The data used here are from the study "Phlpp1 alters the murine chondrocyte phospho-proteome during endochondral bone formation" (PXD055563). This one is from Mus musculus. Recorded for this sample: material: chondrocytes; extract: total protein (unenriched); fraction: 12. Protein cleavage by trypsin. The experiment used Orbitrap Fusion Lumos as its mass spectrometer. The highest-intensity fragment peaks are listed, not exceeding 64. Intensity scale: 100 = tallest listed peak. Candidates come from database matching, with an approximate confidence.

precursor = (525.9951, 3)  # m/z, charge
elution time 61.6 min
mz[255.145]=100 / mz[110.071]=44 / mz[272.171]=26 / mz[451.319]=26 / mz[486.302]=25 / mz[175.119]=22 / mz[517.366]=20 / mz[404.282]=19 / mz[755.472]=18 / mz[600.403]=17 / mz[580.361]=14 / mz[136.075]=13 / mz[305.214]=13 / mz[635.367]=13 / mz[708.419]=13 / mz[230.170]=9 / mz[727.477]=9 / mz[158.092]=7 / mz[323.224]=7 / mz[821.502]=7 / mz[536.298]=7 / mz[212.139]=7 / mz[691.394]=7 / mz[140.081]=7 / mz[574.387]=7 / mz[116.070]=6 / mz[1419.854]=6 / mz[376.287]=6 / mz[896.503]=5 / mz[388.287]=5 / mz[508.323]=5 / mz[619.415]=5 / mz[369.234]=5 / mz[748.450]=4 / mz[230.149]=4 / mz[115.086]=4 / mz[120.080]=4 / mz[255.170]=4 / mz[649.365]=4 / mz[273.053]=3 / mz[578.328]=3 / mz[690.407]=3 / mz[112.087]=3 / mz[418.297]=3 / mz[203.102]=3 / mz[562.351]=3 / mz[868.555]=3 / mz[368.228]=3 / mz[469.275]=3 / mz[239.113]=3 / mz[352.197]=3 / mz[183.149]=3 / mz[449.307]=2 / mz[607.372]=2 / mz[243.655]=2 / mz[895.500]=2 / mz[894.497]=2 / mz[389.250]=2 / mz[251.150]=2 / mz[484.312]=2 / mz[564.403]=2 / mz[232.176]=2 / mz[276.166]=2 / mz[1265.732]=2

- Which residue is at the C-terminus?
  K (lysine).

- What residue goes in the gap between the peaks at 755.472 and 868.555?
  The gap is 113.083, which matches leucine or isoleucine (L/I), residue mass 113.084.

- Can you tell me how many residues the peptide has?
  It contains 8 residues.

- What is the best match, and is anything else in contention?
  (tmtpro)-VITHLQEK(tmtpro)
Certainty: 99%
Runners-up: -

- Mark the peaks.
  110.07 immonium H
305.21 whole tag
352.20 internal ITH
369.23 b4-H2O++
376.29 a1
404.28 b1
451.32 y1
517.37 b2
562.35 y2-H2O
580.36 y2
600.40 b3-H2O
690.41 y3-H2O
691.39 y3-NH3
708.42 y3
727.48 a4
755.47 b4
821.50 y4
868.56 b5

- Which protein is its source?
  Golgin subfamily A member 1 (Golga1, Q9CW79), residues 292 to 299.

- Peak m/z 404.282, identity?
  The signal at m/z 404.282 is annotated b1: the first residue (V), charge 1+.